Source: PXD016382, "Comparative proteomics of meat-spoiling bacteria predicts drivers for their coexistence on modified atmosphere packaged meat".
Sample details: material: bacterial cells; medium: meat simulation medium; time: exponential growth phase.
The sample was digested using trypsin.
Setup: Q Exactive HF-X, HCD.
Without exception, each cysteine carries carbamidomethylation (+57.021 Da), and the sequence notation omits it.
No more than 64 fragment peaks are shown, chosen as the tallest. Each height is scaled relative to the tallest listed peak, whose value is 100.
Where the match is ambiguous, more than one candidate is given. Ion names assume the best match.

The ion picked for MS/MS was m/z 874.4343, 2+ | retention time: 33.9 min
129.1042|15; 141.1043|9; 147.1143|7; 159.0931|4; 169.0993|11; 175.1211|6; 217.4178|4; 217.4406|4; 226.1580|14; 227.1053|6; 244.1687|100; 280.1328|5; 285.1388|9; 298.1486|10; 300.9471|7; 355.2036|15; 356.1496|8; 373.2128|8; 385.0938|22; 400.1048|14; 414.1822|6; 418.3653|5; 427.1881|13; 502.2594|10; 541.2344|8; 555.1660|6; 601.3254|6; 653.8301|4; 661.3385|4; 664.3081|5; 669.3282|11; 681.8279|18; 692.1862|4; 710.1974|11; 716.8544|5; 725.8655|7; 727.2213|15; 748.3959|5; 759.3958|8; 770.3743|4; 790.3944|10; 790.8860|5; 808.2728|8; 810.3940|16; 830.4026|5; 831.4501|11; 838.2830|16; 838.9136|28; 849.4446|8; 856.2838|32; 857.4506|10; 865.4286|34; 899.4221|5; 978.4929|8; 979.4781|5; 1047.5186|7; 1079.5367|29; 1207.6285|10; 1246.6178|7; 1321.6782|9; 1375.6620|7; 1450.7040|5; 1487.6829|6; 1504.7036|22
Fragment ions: y1 = 147.1143, y2 = 244.1687, y3 = 373.2128, y4 = 502.2594, y5 = 601.3254, y6 = 748.3959, y7 = 849.4446, y8 = 978.4929, y9 = 1079.5367, y10 = 1207.6285, y11 = 1321.6782, y11 2+ = 661.3385, y12 2+ = 725.8655, y13 2+ = 790.3944, y14 2+ = 838.9136, b2 = 169.0993, b4 = 427.1881, b5 = 541.2344, b6 = 669.3282, b7 = 770.3743, b8 = 899.4221, b11 = 1246.6178, b12 = 1375.6620, b13 = 1504.7036, y1-H2O = 129.1042, y2-H2O = 226.1580, y3-H2O = 355.2036, y12-H2O 2+ = 716.8544, y14-NH3 2+ = 830.4026, b3-H2O = 280.1328, b13-NH3 = 1487.6829, a2 = 141.1043, p-H2O 2+ = 865.4286, internal-PE = 227.1053, internal-PEE = 356.1496
Sequences that fit:
1. APEENKTETFVEEPK: 99%
Elemental formula: C76H118N18O29; Monoisotopic mass: 1746.8312 Da; Error: +13.1 ppm; Intensity explained: 62%; Cleavages seen: 14 of 14; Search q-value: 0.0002; Protein's organism: Carnobacterium maltaromaticum